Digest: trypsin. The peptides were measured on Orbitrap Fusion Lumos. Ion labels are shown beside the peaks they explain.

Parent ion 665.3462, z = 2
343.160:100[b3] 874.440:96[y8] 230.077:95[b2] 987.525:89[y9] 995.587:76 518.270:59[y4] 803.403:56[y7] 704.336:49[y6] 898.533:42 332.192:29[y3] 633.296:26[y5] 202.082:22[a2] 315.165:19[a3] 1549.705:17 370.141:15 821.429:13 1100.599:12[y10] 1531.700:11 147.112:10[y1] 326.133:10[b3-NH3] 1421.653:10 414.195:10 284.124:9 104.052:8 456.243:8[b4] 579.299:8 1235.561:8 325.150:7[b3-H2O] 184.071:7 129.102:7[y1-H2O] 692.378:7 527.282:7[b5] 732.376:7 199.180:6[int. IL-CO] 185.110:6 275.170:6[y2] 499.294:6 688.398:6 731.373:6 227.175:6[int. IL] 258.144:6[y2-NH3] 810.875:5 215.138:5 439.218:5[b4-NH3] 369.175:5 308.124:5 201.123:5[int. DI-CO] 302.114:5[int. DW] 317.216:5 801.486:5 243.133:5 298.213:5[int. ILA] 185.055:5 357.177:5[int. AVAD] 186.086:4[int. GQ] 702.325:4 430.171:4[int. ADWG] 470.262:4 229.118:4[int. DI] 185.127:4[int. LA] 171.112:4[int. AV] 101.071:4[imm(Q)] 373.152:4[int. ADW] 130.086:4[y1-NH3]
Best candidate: NDILAVADWGQK, probability 99%
Chemical formula: C59H92N16O19
Precursor error: +4.0 ppm
Intensity explained: 71%
Bond coverage: 10 of 11
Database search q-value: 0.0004
Neutral mass: 1328.678 Da
Residues whose order the peaks leave open: N1-D2